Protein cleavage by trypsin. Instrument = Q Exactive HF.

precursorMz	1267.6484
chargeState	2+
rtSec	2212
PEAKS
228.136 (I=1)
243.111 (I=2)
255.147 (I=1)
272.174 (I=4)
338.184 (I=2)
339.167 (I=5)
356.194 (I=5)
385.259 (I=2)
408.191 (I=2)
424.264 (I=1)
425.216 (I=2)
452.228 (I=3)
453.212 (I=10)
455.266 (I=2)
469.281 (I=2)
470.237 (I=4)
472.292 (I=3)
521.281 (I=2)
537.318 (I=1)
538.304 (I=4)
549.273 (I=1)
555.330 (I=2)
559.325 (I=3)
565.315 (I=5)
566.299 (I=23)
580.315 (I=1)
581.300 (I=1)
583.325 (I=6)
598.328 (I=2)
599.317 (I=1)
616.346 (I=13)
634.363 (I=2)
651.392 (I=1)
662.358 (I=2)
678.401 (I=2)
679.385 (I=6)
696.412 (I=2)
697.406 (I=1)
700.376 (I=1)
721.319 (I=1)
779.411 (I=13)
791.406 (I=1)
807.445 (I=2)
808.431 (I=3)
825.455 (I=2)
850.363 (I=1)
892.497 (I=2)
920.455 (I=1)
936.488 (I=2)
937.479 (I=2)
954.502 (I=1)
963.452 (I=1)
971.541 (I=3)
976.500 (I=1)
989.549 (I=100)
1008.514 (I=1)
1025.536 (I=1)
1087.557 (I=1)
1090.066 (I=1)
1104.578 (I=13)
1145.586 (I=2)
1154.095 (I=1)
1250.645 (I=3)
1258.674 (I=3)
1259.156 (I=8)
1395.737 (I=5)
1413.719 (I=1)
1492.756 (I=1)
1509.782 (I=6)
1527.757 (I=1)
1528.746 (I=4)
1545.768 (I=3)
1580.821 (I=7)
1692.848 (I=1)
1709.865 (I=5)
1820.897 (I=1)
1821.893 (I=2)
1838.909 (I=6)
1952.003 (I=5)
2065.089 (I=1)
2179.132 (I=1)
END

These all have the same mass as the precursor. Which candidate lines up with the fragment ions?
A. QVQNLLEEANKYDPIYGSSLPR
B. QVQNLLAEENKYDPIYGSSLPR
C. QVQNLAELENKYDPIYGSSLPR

Answer: A
Number of matched b and y ions: 29 for A, 25 for B and 23 for C.

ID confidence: secure
Fragment matches: 228.136 [b(2)] | 243.111 [internal QN] | 255.147 [y(2)-NH3] | 272.174 [y(2)] | 338.184 [b(3)-H2O] | 339.167 [b(3)-NH3] | 356.194 [b(3)] | 385.259 [y(3)] | 452.228 [b(4)-H2O] | 453.212 [b(4)-NH3] | 455.266 [y(4)-NH3] | 469.281 [internal QNLL] | 470.237 [b(4)] | 472.292 [y(4)] | 555.330 [a(5)] | 559.325 [y(5)] | 565.315 [b(5)-H2O] | 566.299 [b(5)-NH3] | 583.325 [b(5)] | 599.317 [y(6)-NH3] | 616.346 [y(6)] | 678.401 [b(6)-H2O] | 679.385 [b(6)-NH3] | 696.412 [b(6)] | 779.411 [y(7)] | 807.445 [b(7)-H2O] | 808.431 [b(7)-NH3] | 825.455 [b(7)] | 892.497 [y(8)] | 936.488 [b(8)-H2O] | 937.479 [b(8)-NH3] | 954.502 [b(8)] | 971.541 [y(9)-H2O] | 976.500 [y(17)++] | 989.549 [y(9)] | 1008.514 [b(9)-NH3] | 1025.536 [b(9)] | 1087.557 [y(10)-NH3] | 1090.066 [y(19)++] | 1104.578 [y(10)] | 1145.586 [y(20)-NH3++] | 1154.095 [y(20)++] | 1250.645 [b(11)-NH3] | 1259.156 [p-NH3++] | 1395.737 [y(12)] | 1413.719 [b(12)-NH3] | 1492.756 [y(13)-NH3] | 1509.782 [y(13)] | 1527.757 [b(13)-H2O] | 1528.746 [b(13)-NH3] | 1545.768 [b(13)] | 1580.821 [y(14)] | 1692.848 [y(15)-NH3] | 1709.865 [y(15)] | 1820.897 [y(16)-H2O] | 1821.893 [y(16)-NH3] | 1838.909 [y(16)] | 1952.003 [y(17)] | 2065.089 [y(18)] | 2179.132 [y(19)]